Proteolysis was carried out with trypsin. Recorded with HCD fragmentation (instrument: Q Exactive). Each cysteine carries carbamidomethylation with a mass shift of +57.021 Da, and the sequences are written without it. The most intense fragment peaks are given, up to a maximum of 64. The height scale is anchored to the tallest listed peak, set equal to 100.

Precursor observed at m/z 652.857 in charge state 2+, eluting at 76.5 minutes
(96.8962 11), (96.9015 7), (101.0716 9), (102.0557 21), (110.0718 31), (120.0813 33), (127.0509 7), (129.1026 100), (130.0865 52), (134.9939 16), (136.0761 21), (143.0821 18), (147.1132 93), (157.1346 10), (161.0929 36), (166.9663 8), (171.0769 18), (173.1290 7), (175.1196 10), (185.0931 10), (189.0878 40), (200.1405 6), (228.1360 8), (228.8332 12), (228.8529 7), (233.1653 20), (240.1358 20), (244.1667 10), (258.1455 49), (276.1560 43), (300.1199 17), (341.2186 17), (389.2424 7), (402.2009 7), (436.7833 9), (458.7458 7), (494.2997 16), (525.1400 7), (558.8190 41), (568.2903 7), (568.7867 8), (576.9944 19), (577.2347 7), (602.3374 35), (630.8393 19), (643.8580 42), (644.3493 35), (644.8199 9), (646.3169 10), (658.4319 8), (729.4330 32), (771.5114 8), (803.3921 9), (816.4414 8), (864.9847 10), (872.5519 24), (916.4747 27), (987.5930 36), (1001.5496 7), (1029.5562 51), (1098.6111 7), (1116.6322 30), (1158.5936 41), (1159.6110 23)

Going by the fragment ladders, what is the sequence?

Charge 2+ and m/z 652.857 put the neutral mass of the precursor at 1303.699 Da.

The y series is read from the C-terminus and starts from water plus a proton (19.018):
y1 147.1132: +128.0954 = K
y2 276.1560: +129.0428 = E
y3 389.2424: +113.0864 = L/I
y5 658.4319: +269.1895 = a gap that fits L/I + R (order open)
y6 771.5114: +113.0795 = L/I
y7 872.5519: +101.0405 = T
y8 987.5930: +115.0411 = D
y9 1116.6322: +129.0392 = E
Remainder from the last y ion to MH+: 188.07 = a gap that fits G + M, or S + T (order open)

Beginning at a proton (1.007), read the b ions from the N-terminus:
b2 189.0878: +188.0805 = a gap that fits G + M, or S + T (order open)
b(n) 803.3921: +614.3043 = a stretch of undetermined residues
b(n) 916.4747: +113.0826 = L/I
b(n) 1029.5562: +113.0815 = L/I
b(n) 1158.5936: +129.0374 = E
Remainder from the last b ion to MH+ minus water: 128.10 = K

Between the cleavages of b 803.3921 and y 658.4319, by the precursor mass: 156.11 = R

Together the steps give [188.0805]EDTLRLLEK, with each open stretch written as its mass. L = Leu or Ile.

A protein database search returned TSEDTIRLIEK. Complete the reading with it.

- TS: calculated 188.080, observed 188.0805
Whole peptide: calculated 1303.698 Da, measured 1303.699.

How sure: 0.99
Fragment ions:
E immonium	102.0557
y1-H2O	129.1026
y1-NH3	130.0865
y1	147.1132
a2	161.0929
b2-H2O	171.0769
b2	189.0878
y2-H2O	258.1455
y2	276.1560
b3-H2O	300.1199
y3	389.2424
b7²⁺	402.2009
y7²⁺	436.7833
b8²⁺	458.7458
y8²⁺	494.2997
y9²⁺	558.8190
y10²⁺	602.3374
parent-H2O²⁺	643.8580
parent-NH3²⁺	644.3493
y5	658.4319
y6	771.5114
b7	803.3921
y7	872.5519
b8	916.4747
y8	987.5930
b9	1029.5562
y9-H2O	1098.6111
y9	1116.6322
b10	1158.5936